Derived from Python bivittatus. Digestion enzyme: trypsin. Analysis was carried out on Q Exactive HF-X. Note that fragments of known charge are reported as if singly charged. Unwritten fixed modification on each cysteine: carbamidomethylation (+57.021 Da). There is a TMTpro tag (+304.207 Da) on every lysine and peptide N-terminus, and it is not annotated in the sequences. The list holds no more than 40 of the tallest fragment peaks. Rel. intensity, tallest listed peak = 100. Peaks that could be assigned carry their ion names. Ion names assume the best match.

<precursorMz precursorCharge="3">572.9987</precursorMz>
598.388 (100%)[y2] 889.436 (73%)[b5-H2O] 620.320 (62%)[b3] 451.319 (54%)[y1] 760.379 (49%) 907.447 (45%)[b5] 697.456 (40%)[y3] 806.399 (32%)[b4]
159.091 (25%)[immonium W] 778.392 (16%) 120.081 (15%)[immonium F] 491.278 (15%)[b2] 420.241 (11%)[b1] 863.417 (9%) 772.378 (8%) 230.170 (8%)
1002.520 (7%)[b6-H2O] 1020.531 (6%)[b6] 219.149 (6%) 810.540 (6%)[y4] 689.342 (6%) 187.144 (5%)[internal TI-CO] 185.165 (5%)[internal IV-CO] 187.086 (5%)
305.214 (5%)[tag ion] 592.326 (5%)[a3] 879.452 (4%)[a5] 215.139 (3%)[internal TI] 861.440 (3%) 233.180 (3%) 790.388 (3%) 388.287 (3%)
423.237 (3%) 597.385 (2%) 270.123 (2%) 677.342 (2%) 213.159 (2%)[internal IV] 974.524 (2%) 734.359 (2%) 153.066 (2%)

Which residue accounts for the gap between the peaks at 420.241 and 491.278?
Gap 71.037: alanine (A), residue mass 71.037.

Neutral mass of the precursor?
Computed: 1715.974 Da. Method: (m/z − 1.00728) × 3.

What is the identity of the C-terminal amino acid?
Residue: lysine (K).

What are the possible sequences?
DAEWTIVFK (confidence 0.99)

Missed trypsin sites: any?
It has none.

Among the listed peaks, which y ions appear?
y1, y2, y3 and y4.

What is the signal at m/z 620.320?
The ion b3 gives the peak at m/z 620.320; it corresponds to the first 3 residues (DAE), charge 1+.

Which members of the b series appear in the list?
b1, b2, b3, b4, b5 and b6.